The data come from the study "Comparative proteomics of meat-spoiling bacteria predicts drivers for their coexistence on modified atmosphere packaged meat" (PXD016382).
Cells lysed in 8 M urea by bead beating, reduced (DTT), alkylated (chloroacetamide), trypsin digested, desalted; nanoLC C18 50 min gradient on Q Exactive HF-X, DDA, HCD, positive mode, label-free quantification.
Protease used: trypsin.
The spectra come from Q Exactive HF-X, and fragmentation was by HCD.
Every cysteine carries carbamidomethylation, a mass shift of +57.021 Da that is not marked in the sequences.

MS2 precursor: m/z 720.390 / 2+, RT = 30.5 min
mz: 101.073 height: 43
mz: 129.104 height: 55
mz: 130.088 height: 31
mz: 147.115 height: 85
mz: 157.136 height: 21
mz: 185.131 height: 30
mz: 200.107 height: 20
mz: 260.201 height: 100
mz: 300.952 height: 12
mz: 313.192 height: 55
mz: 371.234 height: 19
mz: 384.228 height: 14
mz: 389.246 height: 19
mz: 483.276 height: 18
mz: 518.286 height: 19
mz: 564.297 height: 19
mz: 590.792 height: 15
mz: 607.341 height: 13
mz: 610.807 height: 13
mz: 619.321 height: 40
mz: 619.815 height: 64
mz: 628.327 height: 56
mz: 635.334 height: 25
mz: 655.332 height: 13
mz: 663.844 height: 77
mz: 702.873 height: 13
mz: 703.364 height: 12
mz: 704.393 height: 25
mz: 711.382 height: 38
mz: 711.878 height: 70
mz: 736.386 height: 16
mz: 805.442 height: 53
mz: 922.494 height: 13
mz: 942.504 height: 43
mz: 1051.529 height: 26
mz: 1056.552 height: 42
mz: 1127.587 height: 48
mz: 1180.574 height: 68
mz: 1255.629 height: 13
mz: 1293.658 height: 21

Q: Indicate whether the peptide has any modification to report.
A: No modification to report.

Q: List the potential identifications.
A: IAQANHTSVEELK
Probability: 0.99
Runners-up: none found

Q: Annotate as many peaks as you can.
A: immonium Q at 101.073 | y(1)-H2O at 129.104 | y(1)-NH3 at 130.088 | y(1) at 147.115 | a(2) at 157.136 | b(2) at 185.131 | int(AQ) at 200.107 | y(2) at 260.201 | b(3) at 313.192 | y(3)-H2O at 371.234 | b(4) at 384.228 | y(3) at 389.246 | y(4) at 518.286 | y(10)²⁺ at 564.297 | b(11)²⁺ at 590.792 | a(6) at 607.341 | y(11)-H2O²⁺ at 619.321 | y(11)-NH3²⁺ at 619.815 | y(11)²⁺ at 628.327 | b(6) at 635.334 | y(12)-NH3²⁺ at 655.332 | y(12)²⁺ at 663.844 | y(6) at 704.393 | p-H2O²⁺ at 711.382 | p-NH3²⁺ at 711.878 | b(7) at 736.386 | y(7) at 805.442 | b(9) at 922.494 | y(8) at 942.504 | b(10) at 1051.529 | y(9) at 1056.552 | y(10) at 1127.587 | b(11) at 1180.574 | b(12) at 1293.658

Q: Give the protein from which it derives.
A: Endopeptidase p60 (CNY62_03815, A0A1D2L2U8, Brochothrix thermosphacta), residues 89 to 101.

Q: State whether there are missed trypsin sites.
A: No missed cleavages.

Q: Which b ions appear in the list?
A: b2, b3, b4, b6, b7, b9, b10, b11 and b12.